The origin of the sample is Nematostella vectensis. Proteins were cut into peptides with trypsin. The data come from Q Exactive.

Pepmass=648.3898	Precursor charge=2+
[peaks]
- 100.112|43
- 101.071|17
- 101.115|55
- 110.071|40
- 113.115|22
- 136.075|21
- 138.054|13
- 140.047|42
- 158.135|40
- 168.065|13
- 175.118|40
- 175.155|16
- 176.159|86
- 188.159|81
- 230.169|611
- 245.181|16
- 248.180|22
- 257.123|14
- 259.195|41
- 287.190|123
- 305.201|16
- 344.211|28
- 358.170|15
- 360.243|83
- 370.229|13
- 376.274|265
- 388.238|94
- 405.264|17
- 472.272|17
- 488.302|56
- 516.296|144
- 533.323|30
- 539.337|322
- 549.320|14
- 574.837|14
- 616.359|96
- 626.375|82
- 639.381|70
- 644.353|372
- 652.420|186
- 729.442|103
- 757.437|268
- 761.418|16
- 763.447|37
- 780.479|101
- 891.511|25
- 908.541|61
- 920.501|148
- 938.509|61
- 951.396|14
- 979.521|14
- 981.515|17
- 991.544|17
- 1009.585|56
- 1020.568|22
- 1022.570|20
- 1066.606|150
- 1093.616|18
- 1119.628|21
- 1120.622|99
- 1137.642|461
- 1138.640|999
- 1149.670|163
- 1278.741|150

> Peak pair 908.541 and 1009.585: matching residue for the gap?
A gap of 101.044 fits threonine (T), residue mass 101.048.

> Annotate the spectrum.
- 376.274: y1 +K(tmt)
- 539.337: y2 +Y
- 652.420: y3 +I
- 780.479: y4 +Q
- 908.541: y5 +Q
- 1009.585: y6 +T
- 287.190: b1 +(tmt)-G
- 388.238: b2 +T
- 516.296: b3 +Q
- 644.353: b4 +Q
- 757.437: b5 +I
- 920.501: b6 +Y
- 763.447: y4-NH3
- 891.511: y5-NH3
- 370.229: b2-H2O
- 259.195: a1
- 360.243: a2
- 488.302: a3
- 616.359: a4
- 729.442: a5
- 639.381: parent-H2O 2+
- 358.170: int. TQQ
- 101.071: Imm-Q
- 136.075: Imm-Y
- 230.169: cleaved tag

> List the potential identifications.
(tmt)-GTQQIYK(tmt), 99%

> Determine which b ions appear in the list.
b1, b2, b3, b4, b5 and b6.

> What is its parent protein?
enoyl-CoA hydratase (NEMVEDRAFT_v1g189124, A7SF39), residues 411 to 417; number of other genes with the same peptide: 2.

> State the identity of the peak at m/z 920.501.
Peak m/z 920.501 -> b6: the first 6 residues (GTQQIY), charge 1+.